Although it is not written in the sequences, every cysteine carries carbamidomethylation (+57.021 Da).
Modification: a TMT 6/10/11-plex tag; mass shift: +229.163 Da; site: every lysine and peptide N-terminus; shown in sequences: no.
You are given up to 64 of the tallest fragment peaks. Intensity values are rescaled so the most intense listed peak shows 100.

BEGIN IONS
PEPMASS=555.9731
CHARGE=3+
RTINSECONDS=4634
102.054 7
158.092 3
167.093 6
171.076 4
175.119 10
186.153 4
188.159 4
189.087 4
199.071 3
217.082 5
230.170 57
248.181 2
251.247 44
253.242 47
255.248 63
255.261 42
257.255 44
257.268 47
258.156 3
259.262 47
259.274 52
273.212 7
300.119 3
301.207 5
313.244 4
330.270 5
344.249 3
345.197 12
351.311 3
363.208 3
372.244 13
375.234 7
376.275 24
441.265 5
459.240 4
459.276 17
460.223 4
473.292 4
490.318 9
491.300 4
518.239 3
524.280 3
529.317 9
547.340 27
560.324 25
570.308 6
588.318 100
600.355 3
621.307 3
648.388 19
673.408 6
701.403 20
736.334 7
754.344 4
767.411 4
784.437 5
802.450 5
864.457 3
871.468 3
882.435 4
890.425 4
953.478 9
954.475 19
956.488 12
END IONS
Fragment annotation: 376.275 = y1, 490.318 = y2, 547.340 = y3, 648.388 = y4, 864.457 = y6, 301.207 = b1, 372.244 = b2, 459.276 = b3, 588.318 = b4, 701.403 = b5, 802.450 = b6, 473.292 = y2-NH3, 441.265 = b3-H2O, 570.308 = b4-H2O, 784.437 = b6-H2O, 871.468 = b7-H2O, 273.212 = a1, 344.249 = a2, 560.324 = a4, 673.408 = a5, 102.054 = immonium E, 230.170 = cleaved tag
Proposed peptide: AASEITSETGNK
Probability: 0.99
Not ruled out: none
Formula: C64[13C]8H122N16[15N]2O26; Calculated mass: 1664.8987 Da; Precursor mass error: -0.7 ppm; Bonds covered: 10 of 11; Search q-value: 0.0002; Neutral mass: 1664.897 Da; Order taken from the database: S7-E8

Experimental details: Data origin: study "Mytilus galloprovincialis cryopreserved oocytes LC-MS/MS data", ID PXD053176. Taxonomy: Mytilus galloprovincialis. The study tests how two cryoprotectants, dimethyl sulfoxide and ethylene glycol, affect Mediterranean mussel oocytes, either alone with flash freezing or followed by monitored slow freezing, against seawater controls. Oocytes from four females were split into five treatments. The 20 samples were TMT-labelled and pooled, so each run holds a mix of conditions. Conditions of this sample: material: oocytes; multiplexed conditions: seawater control, DMSO 1.5 M, ethylene glycol 1.5 M, each cryoprotectant with flash freezing or monitored slow freezing; fraction: 3. Proteolytic enzyme: trypsin. The mass spectrometer was LTQ Orbitrap Elite.